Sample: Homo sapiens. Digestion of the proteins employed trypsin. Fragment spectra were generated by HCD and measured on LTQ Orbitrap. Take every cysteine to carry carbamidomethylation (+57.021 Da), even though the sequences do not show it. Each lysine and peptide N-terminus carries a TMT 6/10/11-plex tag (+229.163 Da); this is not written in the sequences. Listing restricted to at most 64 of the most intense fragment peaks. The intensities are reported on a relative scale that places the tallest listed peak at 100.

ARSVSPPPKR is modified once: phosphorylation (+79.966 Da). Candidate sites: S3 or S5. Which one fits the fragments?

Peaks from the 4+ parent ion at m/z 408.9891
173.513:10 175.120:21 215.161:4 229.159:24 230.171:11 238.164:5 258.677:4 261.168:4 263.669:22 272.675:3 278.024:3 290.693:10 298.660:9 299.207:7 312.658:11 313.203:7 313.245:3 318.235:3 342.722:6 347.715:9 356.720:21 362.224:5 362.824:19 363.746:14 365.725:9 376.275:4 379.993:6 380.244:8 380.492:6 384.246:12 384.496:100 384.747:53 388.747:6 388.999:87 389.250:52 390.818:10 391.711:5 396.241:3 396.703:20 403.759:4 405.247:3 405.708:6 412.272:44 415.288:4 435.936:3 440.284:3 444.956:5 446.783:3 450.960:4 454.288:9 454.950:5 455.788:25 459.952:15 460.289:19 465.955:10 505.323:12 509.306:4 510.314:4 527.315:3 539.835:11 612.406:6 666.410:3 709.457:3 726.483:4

Modification site S3, peptide ARS[Phospho]VSPPPKR. ion(s): b3++ at 312.658, y6++ at 455.788 and y7++ at 505.323 | fits: S3 | does not fit: S5.

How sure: 90%
Runners-up: ARSVS[Phospho]PPPKR (10%)
Fragment matches for the leading candidate: 384.50 is precursor-H3PO4++++ | 384.75 is precursor-H3PO4++++ isotope | 412.27 is y5++ | 455.79 is y6++ | 229.16 is b2++ | 263.67 is b3-H3PO4++ | 175.12 is y1 | 356.72 is b5-H3PO4++ | 396.70 is b5-H2O++ | 363.75 is y4++ | 505.32 is y7++ | 230.17 is tag ion | 312.66 is b3++ | 539.84 is y8-H3PO4++ | 313.20 is b4-H3PO4++ | 612.41 is y3-NH3 | 405.71 is b5++ | 726.48 is y4 | 403.76 is y5-NH3++ | 446.78 is y6-H2O++ | 440.28 is b2-NH3 | 405.25 is b6-H3PO4++ | 709.46 is y4-NH3